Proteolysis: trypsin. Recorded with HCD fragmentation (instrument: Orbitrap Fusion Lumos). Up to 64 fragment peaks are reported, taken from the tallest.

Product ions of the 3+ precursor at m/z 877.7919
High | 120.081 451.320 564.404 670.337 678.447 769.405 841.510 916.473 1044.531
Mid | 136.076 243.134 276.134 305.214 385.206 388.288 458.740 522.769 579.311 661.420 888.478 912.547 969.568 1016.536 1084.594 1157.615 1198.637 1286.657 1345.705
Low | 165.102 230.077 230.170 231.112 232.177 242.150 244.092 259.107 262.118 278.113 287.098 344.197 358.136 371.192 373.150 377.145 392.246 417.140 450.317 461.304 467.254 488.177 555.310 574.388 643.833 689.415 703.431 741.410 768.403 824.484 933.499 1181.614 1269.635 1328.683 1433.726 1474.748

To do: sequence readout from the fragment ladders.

The precursor at m/z 877.7919 with charge 3+ has a neutral mass of 2630.354 Da.

y ions in order from the C-terminus, measured from water plus a proton (19.018):
y1 451.320: +432.302 = K(+304.21)
y2 564.404: +113.084 = L/I
y3 678.447: +114.043 = N
y4 841.510: +163.063 = Y
y5 912.547: +71.037 = A
y6 969.568: +57.021 = G
y7 1084.594: +115.026 = D
y8 1198.637: +114.043 = N
y9 1345.705: +147.068 = F
y10 1474.748: +129.043 = E
Difference between MH+ and the last y ion: 1156.61 = residues not identified by this step

The b series goes from the N-terminus, and its starting value is a proton (1.007):
b1 392.246: +391.239 = S with the terminal +304.21
b2 555.310: +163.064 = Y
b3 670.337: +115.027 = D
b4 769.405: +99.068 = V
b5 916.473: +147.068 = F
b6 1044.531: +128.058 = Q
b7 1157.615: +113.084 = L/I
b8 1286.657: +129.042 = E
b9 1433.726: +147.069 = F

We match the spectrum to (tmtpro)-SYDVFQLEFNDGAYNIK(tmtpro), calculated mass 2630.351 Da. These steps cannot tell L from I.

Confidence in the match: 99%
Ions assigned: immonium F (120.08); immonium Y (136.08); int ND (230.08); int QL (242.15); int LE (243.13); int DGA (244.09); int FN (262.12); int FQ (276.13); int YN (278.11); int NDG (287.10); intact tag (305.21); int NDGA (358.14); int QLE (371.19); int FND (377.15); b1 (392.25); y1 (451.32); b2 (555.31); y2 (564.40); y3-NH3 (661.42); b3 (670.34); y3 (678.45); a4 (741.41); b4 (769.41); y4-NH3 (824.48); y4 (841.51); a5 (888.48); y5 (912.55); b5 (916.47); y6 (969.57); a6 (1016.54); b6 (1044.53); y7 (1084.59); b7 (1157.62); y8-NH3 (1181.61); y8 (1198.64); b8-NH3 (1269.64); b8 (1286.66); y9-NH3 (1328.68); y9 (1345.71); b9 (1433.73); y10 (1474.75)